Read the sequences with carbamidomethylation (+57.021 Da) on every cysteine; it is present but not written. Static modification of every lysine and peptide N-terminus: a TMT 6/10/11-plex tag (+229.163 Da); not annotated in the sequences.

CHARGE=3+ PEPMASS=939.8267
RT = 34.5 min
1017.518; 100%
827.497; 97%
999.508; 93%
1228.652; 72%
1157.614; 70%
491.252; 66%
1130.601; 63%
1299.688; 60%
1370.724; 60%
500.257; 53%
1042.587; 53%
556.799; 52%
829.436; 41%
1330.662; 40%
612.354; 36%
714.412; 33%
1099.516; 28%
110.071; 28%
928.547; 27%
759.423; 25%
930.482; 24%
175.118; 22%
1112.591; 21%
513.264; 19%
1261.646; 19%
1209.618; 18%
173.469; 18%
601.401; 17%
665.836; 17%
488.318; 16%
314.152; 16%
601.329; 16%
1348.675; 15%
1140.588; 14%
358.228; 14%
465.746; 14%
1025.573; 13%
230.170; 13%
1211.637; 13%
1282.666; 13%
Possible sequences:
  QWGLDTSIMSVAAADNTPELSILR (confident, 99%)
Modifications: only the fixed ones | Molecular formula: C120[13C]4H202N31[15N]O40S | Calculated mass: 2816.4581 Da | Matched intensity: 71% | Cleavages seen: 19 of 23 | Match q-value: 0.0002 | Protein: Phosphotransferase (CTHT_0014980, G0S1V6) | Protein positions: 354-377 | Species: Chaetomium thermophilum | Neutral mass: 2816.458 Da
Annotation:
* 175.118 = y1
* 230.170 = whole tag
* 358.228 = b1
* 488.318 = y4
* 601.329 = b3
* 601.401 = y5
* 714.412 = b4
* 827.497 = y7
* 829.436 = b5
* 928.547 = y8
* 930.482 = b6
* 999.508 = b7-H2O
* 1017.518 = b7
* 1042.587 = y9
* 1112.591 = b8-H2O
* 1130.601 = b8
* 1140.588 = y10-NH3
* 1157.614 = y10
* 1228.652 = y11
* 1261.646 = b9
* 1282.666 = y12-NH3
* 1299.688 = y12
* 1330.662 = b10-H2O
* 1348.675 = b10
* 1370.724 = y13

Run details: Sample: Thermochaetoides thermophila. Conditions of this sample: strain: CGMCC 3.17990; material: mycelium; medium: CCM medium; time: 3 days growth; temperature: 30, 50 and 55 °C mixed in one TMT set; fraction: 9. Protease used: trypsin. Spectra were acquired by HCD fragmentation; the instrument was Q Exactive Plus.